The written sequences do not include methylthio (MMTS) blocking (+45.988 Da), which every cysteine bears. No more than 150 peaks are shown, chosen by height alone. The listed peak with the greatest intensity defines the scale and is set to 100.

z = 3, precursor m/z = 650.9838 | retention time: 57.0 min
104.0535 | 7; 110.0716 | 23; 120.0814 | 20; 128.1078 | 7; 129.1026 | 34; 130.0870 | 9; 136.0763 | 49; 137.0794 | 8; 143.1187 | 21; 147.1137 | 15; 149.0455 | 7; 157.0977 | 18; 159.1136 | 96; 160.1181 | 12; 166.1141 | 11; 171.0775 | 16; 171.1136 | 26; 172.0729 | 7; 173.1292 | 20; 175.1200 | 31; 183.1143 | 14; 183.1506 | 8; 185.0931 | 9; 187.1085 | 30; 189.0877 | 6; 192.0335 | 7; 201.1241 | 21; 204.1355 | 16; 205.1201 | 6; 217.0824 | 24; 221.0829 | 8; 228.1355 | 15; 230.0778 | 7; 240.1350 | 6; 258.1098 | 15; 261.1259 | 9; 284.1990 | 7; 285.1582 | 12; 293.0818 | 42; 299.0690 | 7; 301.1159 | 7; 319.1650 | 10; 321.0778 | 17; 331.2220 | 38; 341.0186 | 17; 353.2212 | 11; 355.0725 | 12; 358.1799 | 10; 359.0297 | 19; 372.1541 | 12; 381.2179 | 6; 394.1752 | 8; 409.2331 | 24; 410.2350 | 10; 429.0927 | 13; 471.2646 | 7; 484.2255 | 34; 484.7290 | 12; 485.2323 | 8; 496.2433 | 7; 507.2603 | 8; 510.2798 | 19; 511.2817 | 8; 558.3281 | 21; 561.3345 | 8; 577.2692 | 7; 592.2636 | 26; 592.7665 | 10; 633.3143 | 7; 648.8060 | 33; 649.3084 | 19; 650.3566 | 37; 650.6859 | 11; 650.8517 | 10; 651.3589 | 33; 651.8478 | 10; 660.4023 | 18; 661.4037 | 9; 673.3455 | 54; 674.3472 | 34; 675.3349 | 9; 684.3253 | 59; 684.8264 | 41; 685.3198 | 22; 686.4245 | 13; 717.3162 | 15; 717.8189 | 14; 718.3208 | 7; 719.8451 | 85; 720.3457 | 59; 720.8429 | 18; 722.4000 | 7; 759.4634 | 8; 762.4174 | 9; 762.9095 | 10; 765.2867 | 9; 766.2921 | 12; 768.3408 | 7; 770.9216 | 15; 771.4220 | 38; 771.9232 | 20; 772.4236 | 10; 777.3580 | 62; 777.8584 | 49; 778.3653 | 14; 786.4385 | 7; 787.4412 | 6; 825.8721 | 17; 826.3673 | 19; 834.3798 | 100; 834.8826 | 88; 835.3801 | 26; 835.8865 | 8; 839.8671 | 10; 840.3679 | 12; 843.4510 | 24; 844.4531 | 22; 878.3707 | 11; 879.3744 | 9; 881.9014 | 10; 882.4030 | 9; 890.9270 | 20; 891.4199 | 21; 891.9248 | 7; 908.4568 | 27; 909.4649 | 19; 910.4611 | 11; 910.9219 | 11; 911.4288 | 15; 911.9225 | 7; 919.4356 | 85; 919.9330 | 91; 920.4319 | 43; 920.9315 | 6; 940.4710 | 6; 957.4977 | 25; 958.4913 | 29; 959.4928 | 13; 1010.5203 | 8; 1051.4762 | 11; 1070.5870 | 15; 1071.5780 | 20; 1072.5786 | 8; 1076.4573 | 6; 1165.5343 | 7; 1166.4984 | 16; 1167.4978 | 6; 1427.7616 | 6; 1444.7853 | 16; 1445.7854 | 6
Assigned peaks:
* 175.1200 = y1
* 331.2220 = y2
* 166.1141 = y2(2+)
* 484.2255 = y7(2+)
* 592.2636 = y9(2+)
* 648.8060 = y10(2+)
* 684.3253 = y11(2+)
* 719.8451 = y12(2+)
* 777.3580 = y13(2+)
* 834.3798 = y14(2+)
* 890.9270 = y15(2+)
* 919.4356 = y16(2+)
* 171.1136 = b2
* 284.1990 = b3
* 1166.4984 = y9-17
* 825.8721 = y14-17(2+)
* 910.9219 = y16-17(2+)
* 381.2179 = b4-17
* 496.2433 = b5-17
* 143.1187 = a2
* 258.1098 = internal DAA
* 285.1582 = internal GLN
* 301.1159 = internal NDA
* 372.1541 = internal NDAA
* 104.0535 = immonium M
* 120.0814 = immonium F
* 484.7290 = y7(2+) isotope
* 485.2323 = y7(2+) 2nd isotope
* 592.7665 = y9(2+) isotope
* 649.3084 = y10(2+) isotope
* 684.8264 = y11(2+) isotope
* 720.3457 = y12(2+) isotope
* 720.8429 = y12(2+) 2nd isotope
* 777.8584 = y13(2+) isotope
* 778.3653 = y13(2+) 2nd isotope
* 826.3673 = y14-17(2+) isotope
* 834.8826 = y14(2+) isotope
* 835.3801 = y14(2+) 2nd isotope
* 835.8865 = y14(2+) 3rd isotope
* 911.4288 = y16-17(2+) isotope
* 911.9225 = y16-17(2+) 2nd isotope
* 919.9330 = y16(2+) isotope
* 920.4319 = y16(2+) 2nd isotope
* 920.9315 = y16(2+) 3rd isotope
* 1167.4978 = y9-17 isotope
Possible sequences: {"LGLNDAAITDEFNMDRR": "99%"}
Formula: C81H131N25O29S | Precursor error: +1.6 ppm | Bonds covered: 11 of 16 | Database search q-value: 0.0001 | Protein's organism: Saccharomyces cerevisiae | Measured neutral mass: 1949.930 Da

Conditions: The sample derives from Saccharomyces cerevisiae. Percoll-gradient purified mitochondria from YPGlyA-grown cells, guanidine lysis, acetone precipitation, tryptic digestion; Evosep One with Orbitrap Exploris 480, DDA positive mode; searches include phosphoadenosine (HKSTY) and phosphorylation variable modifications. Sample conditions: material: mitochondria; method: Orbitrap Exploris 480, DDA positive mode. Protease used: trypsin.